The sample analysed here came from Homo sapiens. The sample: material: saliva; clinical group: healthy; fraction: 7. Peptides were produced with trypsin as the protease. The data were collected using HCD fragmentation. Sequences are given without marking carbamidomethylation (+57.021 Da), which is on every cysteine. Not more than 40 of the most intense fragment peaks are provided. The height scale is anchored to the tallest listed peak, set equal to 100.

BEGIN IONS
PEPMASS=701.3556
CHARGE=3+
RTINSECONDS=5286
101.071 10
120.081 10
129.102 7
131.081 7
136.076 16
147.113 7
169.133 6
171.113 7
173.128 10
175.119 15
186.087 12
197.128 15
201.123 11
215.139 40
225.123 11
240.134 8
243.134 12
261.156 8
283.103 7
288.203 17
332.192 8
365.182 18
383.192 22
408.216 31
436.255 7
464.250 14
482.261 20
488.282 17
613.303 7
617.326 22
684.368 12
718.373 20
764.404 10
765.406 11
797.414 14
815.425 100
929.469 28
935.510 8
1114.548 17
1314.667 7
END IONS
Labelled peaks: 175.12 [y1], 288.20 [y2], 488.28 [y4], 617.33 [y5], 718.37 [y6], 815.43 [y7], 408.22 [y7++], 929.47 [y8], 1114.55 [y10], 1314.67 [y12], 243.13 [b2], 797.41 [y7-H2O], 225.12 [b2-H2O], 383.19 [b4-H2O], 482.26 [b5-H2O], 613.30 [b6-H2O], 215.14 [a2], 171.11 [int LG], 173.13 [int TV-CO], 186.09 [int GQ], 201.12 [int TV], 101.07 [Imm-Q]
Interpretation: ELGTVMR[Deamidated]SLGQNPTEAELR
Chance of being right: 95%
Chemical formula: C87H148N26O32S; Matched intensity: 72%; From protein: Calmodulin-like protein 3 (CALML3, P27482); Measured neutral mass: 2101.045 Da; Residues whose order the peaks leave open: E1-L2, G3-R7, S8-L9, G10-Q11, A16-E17